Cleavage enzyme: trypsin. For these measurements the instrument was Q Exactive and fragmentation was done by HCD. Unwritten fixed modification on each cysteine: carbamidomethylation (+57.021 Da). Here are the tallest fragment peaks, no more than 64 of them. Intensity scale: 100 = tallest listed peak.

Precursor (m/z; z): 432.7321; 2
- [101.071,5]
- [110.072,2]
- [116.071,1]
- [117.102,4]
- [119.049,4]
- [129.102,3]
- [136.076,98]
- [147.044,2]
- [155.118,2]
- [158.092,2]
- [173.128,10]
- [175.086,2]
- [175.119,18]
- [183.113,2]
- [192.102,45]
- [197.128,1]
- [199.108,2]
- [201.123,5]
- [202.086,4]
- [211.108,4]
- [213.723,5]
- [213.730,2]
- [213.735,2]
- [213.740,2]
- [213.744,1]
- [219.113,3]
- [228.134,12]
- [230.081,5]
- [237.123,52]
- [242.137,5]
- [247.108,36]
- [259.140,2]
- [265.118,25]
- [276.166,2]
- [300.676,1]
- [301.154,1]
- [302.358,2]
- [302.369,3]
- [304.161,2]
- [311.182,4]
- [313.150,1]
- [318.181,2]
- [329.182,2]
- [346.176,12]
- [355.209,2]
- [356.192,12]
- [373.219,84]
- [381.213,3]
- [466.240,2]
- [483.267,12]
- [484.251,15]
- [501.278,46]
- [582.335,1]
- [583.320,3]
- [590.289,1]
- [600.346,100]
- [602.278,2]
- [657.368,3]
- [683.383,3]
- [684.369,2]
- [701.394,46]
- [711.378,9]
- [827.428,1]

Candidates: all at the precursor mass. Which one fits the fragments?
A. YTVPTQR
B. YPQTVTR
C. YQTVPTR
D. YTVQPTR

D, sequence YTVQPTR. The b and y ions that match come to 6 for A, 3 for B, 4 for C and 8 for D.

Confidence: 0.99
Matched peaks:
  175.119 y(1)
  276.166 y(2)
  373.219 y(3)
  501.278 y(4)
  600.346 y(5)
  300.676 y(5)++
  701.394 y(6)
  265.118 b(2)
  158.092 y(1)-NH3
  259.140 y(2)-NH3
  355.209 y(3)-H2O
  356.192 y(3)-NH3
  483.267 y(4)-H2O
  484.251 y(4)-NH3
  242.137 y(4)-H2O++
  582.335 y(5)-H2O
  583.320 y(5)-NH3
  683.383 y(6)-H2O
  684.369 y(6)-NH3
  247.108 b(2)-H2O
  346.176 b(3)-H2O
  237.123 a(2)
  173.128 internal TV-CO
  183.113 internal TV-H2O
  199.108 internal PT
  201.123 internal TV
  228.134 internal VQ
  329.182 internal TVQ
  101.071 Imm-Q
  136.076 Imm-Y